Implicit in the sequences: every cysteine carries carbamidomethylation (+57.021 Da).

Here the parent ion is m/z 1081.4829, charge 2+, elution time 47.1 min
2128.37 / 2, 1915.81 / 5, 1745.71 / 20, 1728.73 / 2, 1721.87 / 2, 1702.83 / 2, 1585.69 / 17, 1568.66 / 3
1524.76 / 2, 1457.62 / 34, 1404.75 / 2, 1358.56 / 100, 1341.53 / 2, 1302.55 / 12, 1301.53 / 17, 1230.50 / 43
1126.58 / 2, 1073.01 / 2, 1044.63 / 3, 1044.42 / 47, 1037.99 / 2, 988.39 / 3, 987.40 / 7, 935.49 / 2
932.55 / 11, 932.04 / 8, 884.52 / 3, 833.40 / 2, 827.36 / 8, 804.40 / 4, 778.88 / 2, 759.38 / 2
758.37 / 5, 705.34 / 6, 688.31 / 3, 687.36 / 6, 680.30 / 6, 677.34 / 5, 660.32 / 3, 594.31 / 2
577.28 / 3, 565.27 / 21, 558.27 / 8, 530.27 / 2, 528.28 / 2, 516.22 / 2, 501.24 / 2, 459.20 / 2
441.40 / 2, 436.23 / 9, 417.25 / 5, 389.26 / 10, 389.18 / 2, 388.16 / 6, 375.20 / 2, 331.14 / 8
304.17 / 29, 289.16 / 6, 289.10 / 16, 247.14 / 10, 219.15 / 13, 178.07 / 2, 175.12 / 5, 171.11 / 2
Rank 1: FVGLCQVGAWGCFDEFNR
Confidence: very strong, 99%
PTMs: only the fixed ones
Elemental formula: C97H136N26O27S2
Monoisotopic mass: 2160.9510 Da
Mass error: +0.1 ppm
Bonds covered: 16 of 17
Protein: Cytoplasmic dynein 1 heavy chain 1 (DYNC1H1, Q14204)
Residues: 1945-1962
Taxon: Homo sapiens
Fragment ions: 171.11 is internal GL; 175.12 is y1; 219.15 is a2; 247.14 is b2; 289.10 is internal CQ; 289.16 is y2; 304.17 is b3; 331.14 is internal GLC; 388.16 is internal CQV; 389.26 is a4; 417.25 is b4; 436.23 is y3; 459.20 is internal GLCQ; 565.27 is y4; 577.28 is b5; 677.34 is a6; 680.30 is y5; 688.31 is b6-NH3; 705.34 is b6; 804.40 is b7; 827.36 is y6; 987.40 is y7; 1044.42 is y8; 1230.50 is y9; 1301.53 is y10; 1341.53 is y11-NH3; 1358.56 is y11; 1457.62 is y12; 1568.66 is y13-NH3; 1585.69 is y13; 1745.71 is y14; 1915.81 is y16

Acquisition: In terms of species, the sample is from Homo sapiens. Which fragmentation method? HCD.